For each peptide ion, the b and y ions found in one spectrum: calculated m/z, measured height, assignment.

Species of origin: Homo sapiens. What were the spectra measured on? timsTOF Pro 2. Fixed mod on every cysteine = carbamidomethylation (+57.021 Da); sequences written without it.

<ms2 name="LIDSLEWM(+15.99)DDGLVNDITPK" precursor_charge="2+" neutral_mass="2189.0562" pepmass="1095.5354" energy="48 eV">
<mz>244.166 342.202 573.324 671.361 1004.476 1071.568 1119.503</mz>
<h>60.0 11.2 68.8 40.0 75.0 100.0 45.0</h>
<ion>"y2" "b3" "y5" "b6" "b8" "y10" "b9"</ion>
</ms2>

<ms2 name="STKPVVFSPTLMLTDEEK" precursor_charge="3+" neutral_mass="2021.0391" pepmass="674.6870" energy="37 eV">
<mz>317.182 380.224 405.198 489.744 513.303 520.225 522.790 588.794 612.372 621.273 701.394 734.357 759.440 846.472 865.397 943.525 978.481 1044.572 1079.529 1157.656 1176.582</mz>
<h>26.9 37.0 52.4 81.7 23.1 34.1 11.5 59.6 26.9 42.3 31.7 100.0 38.0 25.5 36.5 20.2 27.9 28.4 13.9 14.4 41.8</h>
<ion>"b3" "b7^2" "y3" "y8^2" "b5" "y4" "b10^2" "y10^2" "b6" "y5" "b13^2" "y6" "b7" "b8" "y7" "b9" "y8" "b10" "y9" "b11" "y10"</ion>
</ms2>

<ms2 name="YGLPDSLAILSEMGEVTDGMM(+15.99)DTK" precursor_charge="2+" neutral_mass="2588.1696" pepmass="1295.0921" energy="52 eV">
<mz>334.176 546.256 633.288 698.285 813.312 817.409 930.493 1013.428 1043.577 1142.470 1199.492 1330.532 1459.575 1546.607</mz>
<h>76.6 98.7 83.1 24.7 87.0 64.9 72.7 28.6 62.4 59.7 57.1 11.7 14.3 100.0</h>
<ion>"b3" "b5" "b6" "y6" "y7" "b8" "b9" "y9" "b10" "y10" "y11" "y12" "y13" "y14"</ion>
</ms2>

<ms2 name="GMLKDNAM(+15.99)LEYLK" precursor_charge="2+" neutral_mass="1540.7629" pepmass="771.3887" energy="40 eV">
<mz>423.260 545.275 730.355 883.459 997.502 1112.529 1119.517 1240.624 1282.581</mz>
<h>89.6 81.4 100.0 46.5 58.2 44.2 11.6 70.9 37.2</h>
<ion>"y3" "b5" "b7" "y7" "y8" "y9" "b10" "y10" "b11"</ion>
</ms2>

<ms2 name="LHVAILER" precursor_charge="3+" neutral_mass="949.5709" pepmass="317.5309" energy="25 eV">
<mz>251.150 304.162 350.219 417.246 421.256 530.330 534.340 601.367 700.435</mz>
<h>25.1 100.0 93.8 54.9 64.2 15.0 35.6 14.0 24.1</h>
<ion>"b2" "y2" "b3" "y3" "b4" "y4" "b5" "y5" "y6"</ion>
</ms2>

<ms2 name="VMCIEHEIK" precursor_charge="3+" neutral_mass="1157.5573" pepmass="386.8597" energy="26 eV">
<mz>391.147 464.731 526.298 655.341 768.425 928.456</mz>
<h>70.8 95.5 100.0 64.1 82.0 74.2</h>
<ion>"b3" "y7^2" "y4" "y5" "y6" "y7"</ion>
</ms2>